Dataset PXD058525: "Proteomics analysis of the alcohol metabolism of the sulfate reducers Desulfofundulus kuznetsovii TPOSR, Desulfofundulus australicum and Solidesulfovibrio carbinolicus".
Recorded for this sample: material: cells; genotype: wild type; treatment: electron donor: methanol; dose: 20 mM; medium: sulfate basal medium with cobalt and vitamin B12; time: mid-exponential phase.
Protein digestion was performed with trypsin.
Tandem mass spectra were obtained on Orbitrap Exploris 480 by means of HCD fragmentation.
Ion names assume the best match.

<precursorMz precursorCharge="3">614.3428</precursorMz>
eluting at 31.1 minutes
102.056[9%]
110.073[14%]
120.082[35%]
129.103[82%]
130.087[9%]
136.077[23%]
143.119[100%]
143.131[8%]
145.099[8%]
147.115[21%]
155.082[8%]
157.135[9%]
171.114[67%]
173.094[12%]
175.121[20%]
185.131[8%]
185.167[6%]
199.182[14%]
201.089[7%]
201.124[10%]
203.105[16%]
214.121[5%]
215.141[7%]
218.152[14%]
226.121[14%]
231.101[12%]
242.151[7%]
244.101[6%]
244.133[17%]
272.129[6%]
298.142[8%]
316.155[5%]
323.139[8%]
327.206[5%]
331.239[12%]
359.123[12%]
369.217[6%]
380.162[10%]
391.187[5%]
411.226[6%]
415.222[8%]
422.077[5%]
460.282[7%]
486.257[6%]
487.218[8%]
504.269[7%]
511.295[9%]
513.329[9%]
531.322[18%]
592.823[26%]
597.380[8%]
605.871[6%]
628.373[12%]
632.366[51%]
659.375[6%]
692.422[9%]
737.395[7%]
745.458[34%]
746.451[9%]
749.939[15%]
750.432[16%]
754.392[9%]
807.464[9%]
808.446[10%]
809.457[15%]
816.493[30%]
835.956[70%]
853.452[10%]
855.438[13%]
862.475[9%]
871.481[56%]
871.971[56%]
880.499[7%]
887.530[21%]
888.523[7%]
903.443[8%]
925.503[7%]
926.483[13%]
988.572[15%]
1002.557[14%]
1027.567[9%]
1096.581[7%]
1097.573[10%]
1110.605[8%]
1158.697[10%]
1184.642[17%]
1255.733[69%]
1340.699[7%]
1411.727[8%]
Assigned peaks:
  143.119 a2
  129.103 y1-H2O
  835.956 y17++
  1255.733 y13
  171.114 b2
  871.481 y18++
  632.366 y6
  745.458 y7
  816.493 y8
  887.530 y9
  147.115 y1
  531.322 y5
  244.133 int DK
  988.572 y10
  749.939 y15++
  218.152 y2
  359.123 int AGDD
  628.373 y13++
  173.094 int TA
  331.239 y3
  853.452 b9
  201.124 y2-NH3
  1158.697 y12
  102.056 imm E
  511.295 int PGLTAA
  157.135 int AI-CO
  130.087 y1-NH3
  862.475 y18-H2O++
  692.422 y14++
  807.464 y16++
  185.131 int AI
  415.222 int ITAE
  155.082 int PG
  145.099 int TA-CO
  1096.581 b12
  504.269 b11-H2O++
  215.141 int LT
  460.282 y4
  201.089 int AE
  369.217 int PGLT
Proposed peptide: VAGDDKPGLTAAITAELAK
Conf.: 99%
PTMs: none; Share of listed intensity explained: 62%; Bond coverage: 17 of 18; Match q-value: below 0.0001; Source protein: Phosphoserine phosphatase (serB, A0A4P6HI37); Measured neutral mass: 1840.007 Da; Order not fixed by the main ion series: G8-L9